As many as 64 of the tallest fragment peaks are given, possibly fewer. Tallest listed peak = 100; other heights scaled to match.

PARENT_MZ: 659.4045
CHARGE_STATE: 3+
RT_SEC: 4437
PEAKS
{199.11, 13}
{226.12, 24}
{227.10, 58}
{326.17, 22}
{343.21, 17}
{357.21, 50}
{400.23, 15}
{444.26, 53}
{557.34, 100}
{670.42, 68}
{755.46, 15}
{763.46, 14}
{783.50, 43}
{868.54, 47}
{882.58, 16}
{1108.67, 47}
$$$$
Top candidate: MKITPLAIPEVLLITPAR, probability 0.90
Bond coverage: 8 of 17
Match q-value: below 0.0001
From protein: dTDP-4-dehydrorhamnose 3,5-epimerase (CCNA_03748, A0A0H3CD10)
Protein positions: 1-18
Taxon: Caulobacter vibrioides
Neutral mass: 1975.192 Da
Residues the ladder does not order: M1-A7, P9-E10, P16-R18
Identified fragments:
199.11 int(TP)
227.10 int(PE)
343.21 y3+
444.26 y4+
557.34 y5+
670.42 y6+
755.46 b7+
783.50 y7+
868.54 b8+
882.58 y8+
1108.67 y10+

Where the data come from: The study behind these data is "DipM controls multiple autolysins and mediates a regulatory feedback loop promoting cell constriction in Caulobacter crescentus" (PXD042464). The sample under study is from Caulobacter vibrioides. Sample conditions: strain: NA1000 derivative; material: cells; extract: anti-FLAG co-immunoprecipitation after formaldehyde crosslinking. The enzyme used for digestion was trypsin. Setup: Q Exactive Plus, HCD.